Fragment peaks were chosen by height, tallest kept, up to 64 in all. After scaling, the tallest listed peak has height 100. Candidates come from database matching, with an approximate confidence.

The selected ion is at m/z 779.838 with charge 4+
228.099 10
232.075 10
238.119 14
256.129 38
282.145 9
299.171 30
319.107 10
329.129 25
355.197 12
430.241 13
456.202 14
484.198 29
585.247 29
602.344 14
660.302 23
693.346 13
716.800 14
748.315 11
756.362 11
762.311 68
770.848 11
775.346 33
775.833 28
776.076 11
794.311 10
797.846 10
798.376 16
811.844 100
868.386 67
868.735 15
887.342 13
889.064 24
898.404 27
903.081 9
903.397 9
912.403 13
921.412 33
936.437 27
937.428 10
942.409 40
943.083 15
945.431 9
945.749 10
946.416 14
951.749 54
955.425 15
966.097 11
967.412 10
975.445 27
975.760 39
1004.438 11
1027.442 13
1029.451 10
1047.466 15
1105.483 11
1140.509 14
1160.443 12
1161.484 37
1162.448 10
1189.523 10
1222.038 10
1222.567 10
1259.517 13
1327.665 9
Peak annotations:
794.31: y7
1047.47: y9 +PR
484.20: b4
585.25: b5 +T
762.31: b12 2+
811.84: b13 2+ +V
868.39: b14 2+ +I
955.43: b16 2+ +SS
898.40: b22 3+
951.75: b23 3+ +C(cam)
1004.44: b25 3+ +AS
1029.45: y9-H2O
967.41: y17-H2O 2+
329.13: b3-H2O
903.40: b15-NH3 2+
946.42: b16-H2O 2+
456.20: a4
775.35: p-H2O 4+
232.08: internal-C(cam)A
319.11: internal-C(cam)AS
Proposed peptide: VSC(cam)HTTC(cam)YRPTC(cam)VISSC(cam)PRPLC(cam)C(cam)ASS
Match probability: 0.90
Not ruled out: -
Chemical formula: C124H202N40O42S6
Matched intensity: 43%
Backbone bonds with an ion: 11 of 25
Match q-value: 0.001
Neutral mass: 3115.323 Da

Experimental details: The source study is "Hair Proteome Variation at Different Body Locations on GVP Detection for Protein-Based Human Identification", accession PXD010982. Species: Homo sapiens. Recorded for this sample: material: hair. enzyme=trypsin. MS instrument: Q Exactive | fragmentation: HCD.